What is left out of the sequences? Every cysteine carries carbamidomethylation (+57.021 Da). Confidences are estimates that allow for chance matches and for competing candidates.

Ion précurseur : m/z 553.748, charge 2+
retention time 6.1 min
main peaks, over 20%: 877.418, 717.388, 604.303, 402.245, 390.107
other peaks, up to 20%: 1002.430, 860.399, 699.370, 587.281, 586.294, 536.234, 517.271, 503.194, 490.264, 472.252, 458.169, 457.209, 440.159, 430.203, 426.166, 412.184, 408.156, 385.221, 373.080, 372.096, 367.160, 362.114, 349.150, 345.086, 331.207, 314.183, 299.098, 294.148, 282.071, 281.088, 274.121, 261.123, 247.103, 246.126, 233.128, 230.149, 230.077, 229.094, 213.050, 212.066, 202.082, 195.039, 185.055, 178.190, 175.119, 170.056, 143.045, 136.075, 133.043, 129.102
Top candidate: DNCLSDAGVR
Match probability: 0.99
Molecular formula: C42H71N15O18S; Bonds covered: 7 of 9; Observed mass: 1105.481 Da
Peak identities: y6 604.303, y7 717.388, y4 402.245, y8 877.418, b3 390.107, y5 517.271, b2 230.077, imm. C(cam) 133.043, int CL-CO 246.126, y1 175.119, y3 331.207, b3-NH3 373.080, b2-H2O 212.066, a2 202.082, b2-NH3 213.050, a3 362.114, y8-H2O²⁺ 430.203, int CL 274.121, y6-H2O 586.294, y3-NH3 314.183, b3-H2O 372.096, y4-NH3 385.221, y6-NH3 587.281, b4 503.194, y8-NH3 860.399

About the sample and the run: Cell lysate digested and fractionated offline (about 48 fractions); fractions analysed by LC-MS/MS on an Orbitrap Fusion Lumos, processed with MaxQuant. Digestion of the proteins employed trypsin. Data were collected on Orbitrap Fusion Lumos.